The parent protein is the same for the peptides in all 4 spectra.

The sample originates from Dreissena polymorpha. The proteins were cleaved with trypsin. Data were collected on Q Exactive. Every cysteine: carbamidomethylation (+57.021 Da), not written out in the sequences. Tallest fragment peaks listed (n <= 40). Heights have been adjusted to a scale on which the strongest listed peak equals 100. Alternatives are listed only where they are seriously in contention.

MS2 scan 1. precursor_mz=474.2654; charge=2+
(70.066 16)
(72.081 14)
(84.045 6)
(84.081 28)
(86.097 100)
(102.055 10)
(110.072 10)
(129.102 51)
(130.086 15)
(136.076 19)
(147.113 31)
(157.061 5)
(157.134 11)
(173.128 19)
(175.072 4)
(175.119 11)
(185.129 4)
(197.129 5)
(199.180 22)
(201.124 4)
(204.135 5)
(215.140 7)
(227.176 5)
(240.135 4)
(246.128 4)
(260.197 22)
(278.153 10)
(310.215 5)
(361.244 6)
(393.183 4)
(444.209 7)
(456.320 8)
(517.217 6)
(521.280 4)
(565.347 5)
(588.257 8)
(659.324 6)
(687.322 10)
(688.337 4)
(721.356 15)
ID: LLAEKDMK
Confidence: almost certain
Could also be: none in contention
Fragment annotation:
* 84.045 = Imm-E-H2O
* 84.081 = Imm-K-NH3
* 86.097 = Imm-L/I
* 102.055 = Imm-E
* 129.102 = y1-H2O
* 130.086 = y1-NH3
* 147.113 = y1
* 199.180 = a2
* 227.176 = b2
* 278.153 = y2
* 393.183 = y3
* 444.209 = AEKD internal
* 521.280 = y4
* 721.356 = y6

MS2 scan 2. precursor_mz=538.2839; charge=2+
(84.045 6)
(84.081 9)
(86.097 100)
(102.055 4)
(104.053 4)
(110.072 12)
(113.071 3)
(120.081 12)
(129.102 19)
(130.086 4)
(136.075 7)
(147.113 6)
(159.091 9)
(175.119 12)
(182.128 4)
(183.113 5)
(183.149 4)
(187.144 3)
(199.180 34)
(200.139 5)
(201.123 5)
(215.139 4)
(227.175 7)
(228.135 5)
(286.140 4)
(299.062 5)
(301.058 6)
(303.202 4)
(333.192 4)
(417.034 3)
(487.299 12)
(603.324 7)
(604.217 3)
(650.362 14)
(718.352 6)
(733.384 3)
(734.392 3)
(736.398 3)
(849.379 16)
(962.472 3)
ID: LIMDWNGVK
Confidence: almost certain
Could also be: none in contention
Fragment annotation:
* 84.081 = Imm-K-NH3
* 86.097 = Imm-L/I
* 104.053 = Imm-M
* 129.102 = y1-H2O
* 130.086 = y1-NH3
* 147.113 = y1
* 159.091 = Imm-W
* 199.180 = a2
* 227.175 = b2
* 303.202 = y3
* 603.324 = y5
* 718.352 = y6
* 962.472 = y8

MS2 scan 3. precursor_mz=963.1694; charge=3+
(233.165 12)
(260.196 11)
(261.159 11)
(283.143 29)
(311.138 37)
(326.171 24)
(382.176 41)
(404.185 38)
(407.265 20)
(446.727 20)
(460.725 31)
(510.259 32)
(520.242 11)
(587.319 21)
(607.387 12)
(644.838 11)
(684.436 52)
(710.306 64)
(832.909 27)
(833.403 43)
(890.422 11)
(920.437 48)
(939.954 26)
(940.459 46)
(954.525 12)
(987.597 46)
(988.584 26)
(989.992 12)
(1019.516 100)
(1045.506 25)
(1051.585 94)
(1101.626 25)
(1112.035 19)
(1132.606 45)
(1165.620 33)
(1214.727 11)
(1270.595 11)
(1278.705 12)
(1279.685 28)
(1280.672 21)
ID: TLHDENPLVLFSGDALNPSLM(ox)SIFLK
Confidence: almost certain
Could also be: none in contention
Fragment annotation:
* 233.165 = LF-CO internal
* 260.196 = y2
* 261.159 = LF internal
* 404.185 = b7++
* 407.265 = y3
* 460.725 = b8++
* 510.259 = b9++
* 607.387 = y5
* 710.306 = b6
* 920.437 = b8
* 954.525 = y8
* 1019.516 = b9
* 1051.585 = y9
* 1101.626 = y10-CH4SO
* 1132.606 = b10
* 1165.620 = y10
* 1278.705 = y11
* 1279.685 = b11

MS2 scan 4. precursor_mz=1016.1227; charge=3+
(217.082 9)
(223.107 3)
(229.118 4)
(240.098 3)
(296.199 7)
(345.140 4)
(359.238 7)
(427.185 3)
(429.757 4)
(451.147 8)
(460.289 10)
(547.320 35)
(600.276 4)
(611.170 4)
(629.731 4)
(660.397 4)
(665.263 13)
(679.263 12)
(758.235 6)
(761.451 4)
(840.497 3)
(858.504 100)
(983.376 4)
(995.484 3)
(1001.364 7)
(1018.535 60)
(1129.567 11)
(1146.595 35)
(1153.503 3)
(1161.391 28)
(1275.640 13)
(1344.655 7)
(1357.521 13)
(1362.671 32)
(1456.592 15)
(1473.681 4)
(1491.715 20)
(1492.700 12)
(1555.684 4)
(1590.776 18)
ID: DGYDCFKDCPVVVESEQCPTISTAIR
Confidence: almost certain
Could also be: none in contention
Fragment annotation:
* 217.082 = ES internal
* 229.118 = VE internal
* 296.199 = PVV internal
* 345.140 = SEQ internal
* 359.238 = y3
* 429.757 = y8++
* 451.147 = b4
* 460.289 = y4
* 547.320 = y5
* 611.170 = b5
* 629.731 = b10++
* 660.397 = y6
* 679.263 = b11++
* 758.235 = b6
* 761.451 = y7
* 840.497 = y8-H2O
* 858.504 = y8
* 1001.364 = b8
* 1018.535 = y9
* 1129.567 = y10-NH3
* 1146.595 = y10
* 1161.391 = b9
* 1275.640 = y11
* 1344.655 = y12-H2O
* 1357.521 = b11
* 1362.671 = y12
* 1456.592 = b12
* 1473.681 = y13-H2O
* 1491.715 = y13
* 1590.776 = y14

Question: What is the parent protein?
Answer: Uncharacterized protein (DPMN_177718, A0A9D4EDT3).

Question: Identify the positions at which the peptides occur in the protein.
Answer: TLHDENPLVLFSGDALNPSLMSIFLK (38-63), LIMDWNGVK (125-133), DGYDCFKDCPVVVESEQCPTISTAIR (432-457), LLAEKDMK (668-675).

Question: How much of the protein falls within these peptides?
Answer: 69 of 724 amino acid residues (10%).